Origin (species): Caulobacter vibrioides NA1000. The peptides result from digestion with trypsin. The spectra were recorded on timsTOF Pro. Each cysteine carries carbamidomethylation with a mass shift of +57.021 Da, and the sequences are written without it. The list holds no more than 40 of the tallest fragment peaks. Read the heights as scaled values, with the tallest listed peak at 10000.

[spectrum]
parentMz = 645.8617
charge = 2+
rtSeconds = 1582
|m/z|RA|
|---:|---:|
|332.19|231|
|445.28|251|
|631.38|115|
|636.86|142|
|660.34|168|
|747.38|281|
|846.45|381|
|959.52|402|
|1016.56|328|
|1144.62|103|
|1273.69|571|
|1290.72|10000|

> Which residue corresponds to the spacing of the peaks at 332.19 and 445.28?
Gap 113.09: leucine or isoleucine (L/I), residue mass 113.08.

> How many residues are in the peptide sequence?
A total of 11 residues.

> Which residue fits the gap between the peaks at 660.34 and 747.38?
For a gap of 87.04, the match is serine (S), with residue mass 87.03.

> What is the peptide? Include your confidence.
1. REVFQSVIGQK 0.99

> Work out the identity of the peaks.
mz,ion
332.19,y3
445.28,y4
631.38,y6
636.86,precursor-H2O++
660.34,b5
747.38,b6
846.45,b7
959.52,b8
1016.56,b9
1144.62,b10
1290.72,precursor